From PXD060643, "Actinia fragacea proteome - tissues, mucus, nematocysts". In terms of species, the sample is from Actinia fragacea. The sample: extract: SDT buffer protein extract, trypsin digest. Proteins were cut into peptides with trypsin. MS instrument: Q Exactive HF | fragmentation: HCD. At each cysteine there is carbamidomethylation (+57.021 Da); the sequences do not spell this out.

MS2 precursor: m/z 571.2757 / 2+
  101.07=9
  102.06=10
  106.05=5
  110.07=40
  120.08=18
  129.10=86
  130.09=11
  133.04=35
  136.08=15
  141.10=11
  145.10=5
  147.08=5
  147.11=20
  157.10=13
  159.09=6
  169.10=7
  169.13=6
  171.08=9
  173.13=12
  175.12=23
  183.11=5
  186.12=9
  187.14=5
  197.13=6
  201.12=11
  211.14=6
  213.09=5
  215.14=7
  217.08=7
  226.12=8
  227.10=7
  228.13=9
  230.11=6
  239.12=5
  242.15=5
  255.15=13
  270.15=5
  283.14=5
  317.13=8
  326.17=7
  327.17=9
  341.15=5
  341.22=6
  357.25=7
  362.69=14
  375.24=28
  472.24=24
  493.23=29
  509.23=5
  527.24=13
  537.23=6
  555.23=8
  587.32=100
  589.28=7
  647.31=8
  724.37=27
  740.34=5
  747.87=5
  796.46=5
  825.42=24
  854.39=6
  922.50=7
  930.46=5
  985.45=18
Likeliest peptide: GVCTHPDLSR
Match probability: 0.99
Modified residues: only the fixed ones
Monoisotopic mass: 1140.5346 Da
Share of listed intensity explained: 60%
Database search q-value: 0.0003
Termini: one end was not made by the enzyme
Order taken from the database: G1-V2, P6-D7, L8-S9
Assignments:
  101.07=9 = ?
  102.06=10 = ?
  106.05=5 = ?
  110.07=40 = Imm-H
  120.08=18 = ?
  129.10=86 = a2
  130.09=11 = ?
  133.04=35 = Imm-C(cam)
  136.08=15 = ?
  141.10=11 = ?
  145.10=5 = ?
  147.08=5 = ?
  147.11=20 = ?
  157.10=13 = b2
  159.09=6 = ?
  169.10=7 = ?
  169.13=6 = ?
  171.08=9 = ?
  173.13=12 = int(LS-28)
  175.12=23 = y1
  183.11=5 = int(LS-18)
  186.12=9 = ?
  187.14=5 = ?
  197.13=6 = ?
  201.12=11 = int(LS)
  211.14=6 = ?
  213.09=5 = int(PD)
  215.14=7 = ?
  217.08=7 = ?
  226.12=8 = ?
  227.10=7 = ?
  228.13=9 = ?
  230.11=6 = ?
  239.12=5 = int(TH)
  242.15=5 = ?
  255.15=13 = ?
  270.15=5 = ?
  283.14=5 = ?
  317.13=8 = b3
  326.17=7 = int(PDL)
  327.17=9 = ?
  341.15=5 = ?
  341.22=6 = ?
  357.25=7 = ?
  362.69=14 = y6^2+
  375.24=28 = y3
  472.24=24 = ?
  493.23=29 = y8^2+
  509.23=5 = ?
  527.24=13 = a5
  537.23=6 = b5-18
  555.23=8 = b5
  587.32=100 = y5
  589.28=7 = ?
  647.31=8 = ?
  724.37=27 = y6
  740.34=5 = ?
  747.87=5 = ?
  796.46=5 = ?
  825.42=24 = y7
  854.39=6 = ?
  922.50=7 = ?
  930.46=5 = ?
  985.45=18 = y8